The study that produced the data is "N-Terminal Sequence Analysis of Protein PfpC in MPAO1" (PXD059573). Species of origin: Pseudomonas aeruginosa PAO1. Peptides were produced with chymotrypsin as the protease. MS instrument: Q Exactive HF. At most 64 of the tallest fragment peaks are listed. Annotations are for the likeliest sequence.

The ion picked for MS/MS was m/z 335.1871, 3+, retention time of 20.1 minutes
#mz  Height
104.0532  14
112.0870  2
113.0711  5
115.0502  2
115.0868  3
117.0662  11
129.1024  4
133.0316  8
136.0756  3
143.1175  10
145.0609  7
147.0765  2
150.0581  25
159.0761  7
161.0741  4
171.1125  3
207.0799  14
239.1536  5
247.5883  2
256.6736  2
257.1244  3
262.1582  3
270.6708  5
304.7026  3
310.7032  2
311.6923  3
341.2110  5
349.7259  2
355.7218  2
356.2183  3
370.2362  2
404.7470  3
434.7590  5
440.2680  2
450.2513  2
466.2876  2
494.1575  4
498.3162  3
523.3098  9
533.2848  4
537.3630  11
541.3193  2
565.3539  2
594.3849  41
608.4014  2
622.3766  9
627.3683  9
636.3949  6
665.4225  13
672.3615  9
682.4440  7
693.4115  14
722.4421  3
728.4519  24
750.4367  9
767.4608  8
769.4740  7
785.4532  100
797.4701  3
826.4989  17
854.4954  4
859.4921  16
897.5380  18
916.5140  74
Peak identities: [(150.0581, "y1+ +M"), (207.0799, "y2+ +G"), (533.2848, "y5+ +RVA"), (859.4921, "y8+ +GIR"), (916.5140, "y9+ +G"), (145.0609, "b2+ +SG"), (627.3683, "b6+"), (797.4701, "b8+ +VA"), (854.4954, "b9+ +G"), (672.3615, "y6-NH3+"), (450.2513, "y9-NH3++"), (117.0662, "a2+"), (769.4740, "a8+"), (826.4989, "a9+"), (115.0502, "int. GG"), (143.1175, "int. GI-CO"), (171.1125, "int. GI"), (104.0532, "immonium M"), (112.0870, "immonium R-NH3")]
Candidates, best first: {"SGGIRRVAGM": "99%"}
PTMs: none
Chemical formula: C40H74N16O12S
Mass error: +0.2 ppm
Precursor neutral mass: 1002.539 Da
Peptide ends: one end was not made by the enzyme